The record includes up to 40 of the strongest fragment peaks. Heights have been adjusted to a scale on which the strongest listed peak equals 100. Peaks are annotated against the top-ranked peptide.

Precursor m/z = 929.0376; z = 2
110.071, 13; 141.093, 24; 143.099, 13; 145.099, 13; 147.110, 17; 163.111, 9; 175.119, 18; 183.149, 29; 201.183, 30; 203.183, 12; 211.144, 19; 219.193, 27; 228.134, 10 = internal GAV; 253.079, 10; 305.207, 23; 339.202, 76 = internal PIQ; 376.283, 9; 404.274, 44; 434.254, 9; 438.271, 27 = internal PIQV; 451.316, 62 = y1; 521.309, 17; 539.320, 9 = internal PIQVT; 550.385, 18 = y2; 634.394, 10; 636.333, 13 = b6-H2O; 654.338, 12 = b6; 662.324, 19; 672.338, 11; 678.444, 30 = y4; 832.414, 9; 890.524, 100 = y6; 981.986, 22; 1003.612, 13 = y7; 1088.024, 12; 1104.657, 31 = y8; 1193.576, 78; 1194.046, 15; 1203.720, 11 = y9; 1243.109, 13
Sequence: VSEPIQVTLPDGAVK[iTRAQ8plex]
Probability correct: 99%
Modified residues: an iTRAQ 8-plex tag on K15
Theoretical neutral mass: 1856.0562 Da
Cleavages seen: 7 of 14
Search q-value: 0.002
Species: Penaeus vannamei
Neutral mass: 1856.061 Da
Order taken from the database: V1-Q6, P10-D11, G12-A13

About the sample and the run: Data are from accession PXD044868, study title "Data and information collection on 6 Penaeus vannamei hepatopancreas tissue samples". Species of origin: Penaeus vannamei. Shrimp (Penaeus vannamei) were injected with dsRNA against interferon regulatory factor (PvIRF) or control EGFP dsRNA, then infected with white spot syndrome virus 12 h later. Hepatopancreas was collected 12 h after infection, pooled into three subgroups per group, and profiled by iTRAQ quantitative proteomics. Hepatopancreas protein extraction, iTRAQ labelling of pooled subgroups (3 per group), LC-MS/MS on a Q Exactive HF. Digestion was done with trypsin. Instrument of acquisition: Q Exactive HF.